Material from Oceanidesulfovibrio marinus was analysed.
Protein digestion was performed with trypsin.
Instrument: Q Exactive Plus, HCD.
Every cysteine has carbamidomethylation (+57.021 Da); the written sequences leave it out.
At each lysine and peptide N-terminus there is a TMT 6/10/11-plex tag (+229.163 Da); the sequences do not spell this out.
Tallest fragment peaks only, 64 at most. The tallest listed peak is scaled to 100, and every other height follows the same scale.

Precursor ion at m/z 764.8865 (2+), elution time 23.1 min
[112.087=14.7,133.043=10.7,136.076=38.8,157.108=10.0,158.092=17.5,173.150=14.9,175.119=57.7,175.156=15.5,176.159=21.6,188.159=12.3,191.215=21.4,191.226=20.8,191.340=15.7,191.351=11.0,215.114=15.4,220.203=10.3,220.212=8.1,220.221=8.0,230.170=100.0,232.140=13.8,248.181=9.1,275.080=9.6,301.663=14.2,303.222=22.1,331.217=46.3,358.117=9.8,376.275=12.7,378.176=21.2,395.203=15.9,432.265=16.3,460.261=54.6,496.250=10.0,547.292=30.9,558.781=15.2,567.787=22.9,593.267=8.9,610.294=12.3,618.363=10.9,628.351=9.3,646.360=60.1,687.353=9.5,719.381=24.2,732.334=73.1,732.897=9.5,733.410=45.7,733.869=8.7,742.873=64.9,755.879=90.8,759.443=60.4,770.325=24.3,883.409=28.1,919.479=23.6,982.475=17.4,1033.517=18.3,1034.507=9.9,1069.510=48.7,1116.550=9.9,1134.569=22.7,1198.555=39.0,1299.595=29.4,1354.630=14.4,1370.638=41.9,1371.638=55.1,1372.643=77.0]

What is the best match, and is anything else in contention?
TESVLCNTYGR
ID confidence: secure, 99%

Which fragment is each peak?
intact tag = 230.170, precursor-H2O^2 = 755.879, b5 = 759.443, b4 = 646.360, y1 = 175.119, b2 = 460.261, y9 = 1069.510, b1 = 331.217, y10 = 1198.555, immonium Y = 136.076, b3 = 547.292, y7 = 883.409, y6 = 770.325, b6 = 919.479, b8 = 1134.569, a1 = 303.222, y3-NH3 = 378.176, b7 = 1033.517, y1-NH3 = 158.092, y8 = 982.475, a2 = 432.265, y3 = 395.203, y2-NH3 = 215.114, immonium R-NH3 = 112.087, y2 = 232.140, y5 = 610.294, a4 = 618.363, immonium C(cam) = 133.043, y1-H2O = 157.108, y4 = 496.250, b8-H2O = 1116.550, int(CN) = 275.080, b4-H2O = 628.351, y5-NH3 = 593.267

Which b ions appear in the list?
b1, b2, b3, b4, b5, b6, b7 and b8.

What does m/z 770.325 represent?
The ion observed at m/z 770.325 is y6. It represents the last 6 residues (CNTYGR), charge 1+.

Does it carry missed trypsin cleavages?
Count: 0.

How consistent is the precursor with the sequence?
Computed m/z 764.8850, giving +2.0 ppm error.